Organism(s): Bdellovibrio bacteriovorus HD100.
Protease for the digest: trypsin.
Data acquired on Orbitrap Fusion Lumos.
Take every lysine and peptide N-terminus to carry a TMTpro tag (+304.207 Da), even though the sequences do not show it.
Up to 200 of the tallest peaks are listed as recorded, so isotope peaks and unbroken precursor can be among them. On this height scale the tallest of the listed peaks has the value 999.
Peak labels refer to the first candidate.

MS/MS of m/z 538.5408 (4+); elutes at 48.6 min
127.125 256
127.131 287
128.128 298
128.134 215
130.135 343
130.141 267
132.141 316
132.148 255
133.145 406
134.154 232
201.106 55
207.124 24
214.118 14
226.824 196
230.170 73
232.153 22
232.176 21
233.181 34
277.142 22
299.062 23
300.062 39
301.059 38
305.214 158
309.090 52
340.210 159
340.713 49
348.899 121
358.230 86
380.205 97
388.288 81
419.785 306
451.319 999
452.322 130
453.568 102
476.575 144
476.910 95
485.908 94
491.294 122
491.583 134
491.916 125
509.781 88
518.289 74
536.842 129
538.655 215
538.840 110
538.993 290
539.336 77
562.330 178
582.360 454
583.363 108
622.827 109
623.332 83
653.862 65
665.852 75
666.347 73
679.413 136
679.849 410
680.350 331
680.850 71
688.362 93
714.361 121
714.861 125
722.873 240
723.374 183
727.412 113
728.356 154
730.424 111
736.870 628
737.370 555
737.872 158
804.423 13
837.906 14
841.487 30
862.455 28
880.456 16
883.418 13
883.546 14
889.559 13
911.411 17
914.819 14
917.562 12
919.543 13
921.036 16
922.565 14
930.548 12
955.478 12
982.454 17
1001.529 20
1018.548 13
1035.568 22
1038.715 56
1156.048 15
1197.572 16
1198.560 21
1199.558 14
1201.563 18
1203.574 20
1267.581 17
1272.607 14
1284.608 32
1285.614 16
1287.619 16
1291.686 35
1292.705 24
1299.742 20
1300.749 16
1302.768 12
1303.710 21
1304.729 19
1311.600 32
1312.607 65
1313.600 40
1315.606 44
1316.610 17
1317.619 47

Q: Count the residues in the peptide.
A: Peptide length = 12 residues.

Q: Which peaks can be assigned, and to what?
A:
  451.32 y1
  582.36 y2
  679.41 y3
  340.21 y3++
  491.29 b1
  562.33 b2
  862.46 b4
  1018.55 b5
  509.78 b5++
  622.83 b7++
  679.85 b8++
  453.57 b8+++
  736.87 b9++
  491.58 b9+++
  1001.53 b5-NH3
  728.36 b9-NH3++
  305.21 whole tag
  127.13 reporter
  127.13 reporter
  128.13 reporter
  128.13 reporter
  130.14 reporter
  130.14 reporter
  132.14 reporter
  132.15 reporter
  133.15 reporter
  134.15 reporter
  340.71 y3++ 13C
  452.32 y1 13C
  491.92 b9+++ 13C
  583.36 y2 13C
  623.33 b7++ 13C
  680.35 b8++ 13C
  680.85 b8++ 13C2
  737.37 b9++ 13C
  737.87 b9++ 13C2

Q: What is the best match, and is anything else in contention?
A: WAYHRPENNPMK
Estimated confidence: near certain
Could also be: none close

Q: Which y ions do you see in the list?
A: y1, y2 and y3.

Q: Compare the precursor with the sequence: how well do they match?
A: Calculated m/z: 538.5408; error: 0.0 ppm.

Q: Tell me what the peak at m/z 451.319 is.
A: What appears at m/z 451.319 is y1, namely the last residue (K), charge 1+.

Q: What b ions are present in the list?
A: b1, b2, b4, b5, b7, b8 and b9.